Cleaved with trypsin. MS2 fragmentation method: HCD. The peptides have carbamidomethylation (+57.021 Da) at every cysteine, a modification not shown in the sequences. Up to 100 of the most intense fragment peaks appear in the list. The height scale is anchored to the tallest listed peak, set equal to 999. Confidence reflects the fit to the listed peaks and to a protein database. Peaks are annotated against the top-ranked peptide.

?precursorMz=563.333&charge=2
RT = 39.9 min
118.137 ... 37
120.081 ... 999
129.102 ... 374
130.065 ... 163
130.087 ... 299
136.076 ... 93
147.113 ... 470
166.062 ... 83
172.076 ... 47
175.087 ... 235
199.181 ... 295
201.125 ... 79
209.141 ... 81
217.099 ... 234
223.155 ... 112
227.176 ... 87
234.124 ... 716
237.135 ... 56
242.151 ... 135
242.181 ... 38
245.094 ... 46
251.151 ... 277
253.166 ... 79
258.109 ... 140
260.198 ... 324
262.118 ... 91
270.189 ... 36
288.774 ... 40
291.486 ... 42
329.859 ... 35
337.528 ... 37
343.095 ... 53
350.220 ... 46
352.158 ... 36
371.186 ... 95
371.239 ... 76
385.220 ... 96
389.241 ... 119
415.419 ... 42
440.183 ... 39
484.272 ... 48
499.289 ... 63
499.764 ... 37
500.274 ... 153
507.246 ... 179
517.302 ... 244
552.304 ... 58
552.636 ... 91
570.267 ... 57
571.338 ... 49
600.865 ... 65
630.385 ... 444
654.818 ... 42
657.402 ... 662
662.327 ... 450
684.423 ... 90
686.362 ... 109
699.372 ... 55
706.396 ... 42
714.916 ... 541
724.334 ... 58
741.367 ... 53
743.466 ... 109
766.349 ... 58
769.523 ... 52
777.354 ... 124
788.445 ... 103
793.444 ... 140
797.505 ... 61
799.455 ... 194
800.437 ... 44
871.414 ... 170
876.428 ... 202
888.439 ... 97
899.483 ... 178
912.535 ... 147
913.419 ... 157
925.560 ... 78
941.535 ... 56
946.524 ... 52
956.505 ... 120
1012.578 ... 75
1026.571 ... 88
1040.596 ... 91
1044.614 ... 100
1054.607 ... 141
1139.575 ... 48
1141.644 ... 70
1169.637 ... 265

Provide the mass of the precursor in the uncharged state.
From (m/z − 1.00728) × 2 we get 1124.651 Da.

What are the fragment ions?
- 147.113: y1
- 260.198: y2
- 389.241: y3
- 552.304: y4
- 699.372: y5
- 899.483: y7
- 1012.578: y8
- 227.176: b2
- 129.102: y1-18
- 130.087: y1-17
- 199.181: a2
- 440.183: FYE internal
- 120.081: F immonium
- 136.076: Y immonium

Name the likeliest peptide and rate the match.
LLSIFYELK (0.99)
Probable co-eluting peptide: NFDLRPGFIIQELK, charge 3, m/z 563.98; its peaks: b2 262.118, y4 517.302, y5 630.385, y6 743.466, y9 1044.614